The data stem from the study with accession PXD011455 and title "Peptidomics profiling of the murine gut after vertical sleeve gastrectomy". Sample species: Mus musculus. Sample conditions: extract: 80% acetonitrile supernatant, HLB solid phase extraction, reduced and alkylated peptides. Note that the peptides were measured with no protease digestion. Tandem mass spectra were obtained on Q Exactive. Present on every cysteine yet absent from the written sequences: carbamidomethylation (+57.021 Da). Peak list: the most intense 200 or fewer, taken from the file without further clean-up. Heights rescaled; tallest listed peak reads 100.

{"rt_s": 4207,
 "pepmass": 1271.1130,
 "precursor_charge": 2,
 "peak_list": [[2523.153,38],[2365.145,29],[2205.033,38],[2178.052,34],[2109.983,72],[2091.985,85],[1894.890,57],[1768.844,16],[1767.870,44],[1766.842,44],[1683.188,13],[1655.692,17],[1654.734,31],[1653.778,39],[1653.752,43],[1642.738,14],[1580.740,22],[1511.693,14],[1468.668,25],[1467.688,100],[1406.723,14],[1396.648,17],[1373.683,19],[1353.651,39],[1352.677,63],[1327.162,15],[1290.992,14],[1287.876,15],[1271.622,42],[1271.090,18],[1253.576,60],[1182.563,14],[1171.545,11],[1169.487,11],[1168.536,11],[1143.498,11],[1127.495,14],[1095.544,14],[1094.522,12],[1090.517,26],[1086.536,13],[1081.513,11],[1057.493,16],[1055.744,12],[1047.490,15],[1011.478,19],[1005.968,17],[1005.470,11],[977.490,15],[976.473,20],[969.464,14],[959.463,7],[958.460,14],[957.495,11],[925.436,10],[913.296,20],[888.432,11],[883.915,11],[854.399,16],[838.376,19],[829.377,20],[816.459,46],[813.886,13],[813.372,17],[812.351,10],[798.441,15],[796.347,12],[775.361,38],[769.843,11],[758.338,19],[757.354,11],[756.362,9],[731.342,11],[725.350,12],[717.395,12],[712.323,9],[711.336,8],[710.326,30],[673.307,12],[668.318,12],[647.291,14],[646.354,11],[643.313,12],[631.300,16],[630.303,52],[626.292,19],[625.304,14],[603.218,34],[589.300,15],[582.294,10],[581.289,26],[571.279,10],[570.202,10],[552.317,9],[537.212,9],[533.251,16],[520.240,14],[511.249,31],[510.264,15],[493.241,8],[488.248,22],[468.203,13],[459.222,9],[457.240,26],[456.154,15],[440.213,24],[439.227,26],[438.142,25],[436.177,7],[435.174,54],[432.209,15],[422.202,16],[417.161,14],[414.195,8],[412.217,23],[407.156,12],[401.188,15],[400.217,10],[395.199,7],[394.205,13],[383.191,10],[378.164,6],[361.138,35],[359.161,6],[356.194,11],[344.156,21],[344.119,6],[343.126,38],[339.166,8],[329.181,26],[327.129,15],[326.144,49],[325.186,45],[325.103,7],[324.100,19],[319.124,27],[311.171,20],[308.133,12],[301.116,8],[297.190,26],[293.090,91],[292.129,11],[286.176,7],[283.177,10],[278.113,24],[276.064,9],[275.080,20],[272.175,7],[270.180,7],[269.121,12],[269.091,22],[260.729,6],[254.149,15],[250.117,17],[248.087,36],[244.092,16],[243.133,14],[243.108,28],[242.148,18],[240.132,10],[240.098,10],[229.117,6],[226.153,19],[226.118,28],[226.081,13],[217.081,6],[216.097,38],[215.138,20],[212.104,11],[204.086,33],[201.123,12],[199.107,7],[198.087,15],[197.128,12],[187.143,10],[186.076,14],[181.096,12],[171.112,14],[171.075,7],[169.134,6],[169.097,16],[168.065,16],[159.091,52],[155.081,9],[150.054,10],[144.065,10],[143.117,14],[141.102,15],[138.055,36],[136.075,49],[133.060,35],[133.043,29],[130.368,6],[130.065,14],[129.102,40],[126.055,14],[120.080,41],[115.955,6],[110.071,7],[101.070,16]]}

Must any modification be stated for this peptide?
No, none.

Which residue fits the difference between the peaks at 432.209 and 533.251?
Gap 101.042: threonine (T), residue mass 101.048.

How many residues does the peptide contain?
Peptide length = 22 residues.

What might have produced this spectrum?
{"APGVYTKVCNYVDWIQNTIADN": "99%"}

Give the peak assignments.
133.060 y1 +N, 248.087 y2 +D, 319.124 y3 +A, 432.209 y4 +I, 533.251 y5 +T, 647.291 y6 +N, 775.361 y7 +Q, 888.432 y8 +I, 169.097 b2 +AP, 226.118 b3 +G, 325.186 b4 +V, 488.248 b5 +Y, 589.300 b6 +T, 717.395 b7 +K, 816.459 b8 +V, 976.473 b9 +C, 1090.517 b10 +N, 1253.576 b11 +Y, 1352.677 b12 +V, 1467.688 b13 +D, 1653.778 b14 +W, 1766.842 b15 +I, 883.915 b15^2, 1894.890 b16 +Q, 2109.983 b18 +NT, 301.116 y3-H2O, 414.195 y4-H2O, 757.354 y7-H2O, 758.338 y7-NH3, 1057.493 y9-NH3, 1171.545 y10-H2O, 571.279 b6-H2O, 798.441 b8-H2O, 958.460 b9-H2O, 668.318 b12-NH3^2, 725.350 b13-H2O^2, 2091.985 b18-H2O, 2205.033 b19-H2O, 141.102 a2, 297.190 a4, 254.149 internal PGV, 286.176 internal TIA, 311.171 internal NTI-H2O, 326.144 internal QNT-H2O, 329.181 internal NTI, 344.156 internal QNT, 356.194 internal IQN, 378.164 internal YVD, 400.217 internal NTIA, 438.142 internal CNY, 457.240 internal IQNT, 537.212 internal VCNY, 646.354 internal PGVYTK, 101.070 imm. Q, 133.043 imm. C(cam), 136.075 imm. Y, 159.091 imm. W, 959.463 b9-H2O M+1